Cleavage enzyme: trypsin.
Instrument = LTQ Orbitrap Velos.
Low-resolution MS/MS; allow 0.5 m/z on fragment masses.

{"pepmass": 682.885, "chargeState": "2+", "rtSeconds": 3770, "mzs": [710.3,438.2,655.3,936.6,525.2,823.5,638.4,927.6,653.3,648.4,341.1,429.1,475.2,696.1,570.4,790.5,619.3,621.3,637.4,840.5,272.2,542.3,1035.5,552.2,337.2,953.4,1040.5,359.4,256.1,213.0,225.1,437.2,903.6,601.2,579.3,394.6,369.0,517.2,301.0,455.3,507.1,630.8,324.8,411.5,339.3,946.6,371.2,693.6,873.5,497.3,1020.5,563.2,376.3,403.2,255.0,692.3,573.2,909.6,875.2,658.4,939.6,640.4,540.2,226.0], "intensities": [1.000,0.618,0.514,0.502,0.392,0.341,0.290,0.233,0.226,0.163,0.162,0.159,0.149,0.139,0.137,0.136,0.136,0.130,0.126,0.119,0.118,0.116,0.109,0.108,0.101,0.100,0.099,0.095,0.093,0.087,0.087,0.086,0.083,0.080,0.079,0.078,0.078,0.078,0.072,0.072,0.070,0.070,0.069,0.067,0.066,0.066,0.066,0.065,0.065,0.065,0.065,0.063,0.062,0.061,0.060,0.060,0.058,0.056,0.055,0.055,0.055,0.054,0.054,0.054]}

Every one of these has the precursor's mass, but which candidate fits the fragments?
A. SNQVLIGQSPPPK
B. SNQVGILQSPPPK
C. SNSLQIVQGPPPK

Best fit: A
Matches (b and y ions) = 13 for A, 9 for B and 3 for C.

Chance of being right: 0.99
Identified fragments: [(341.1, "y3"), (438.2, "y4"), (525.2, "y5"), (653.3, "y6"), (710.3, "y7"), (823.5, "y8"), (936.6, "y9"), (1035.5, "y10"), (429.1, "b4"), (542.3, "b5"), (655.3, "b6"), (840.5, "b8"), (927.6, "b9"), (692.3, "y7-H2O")]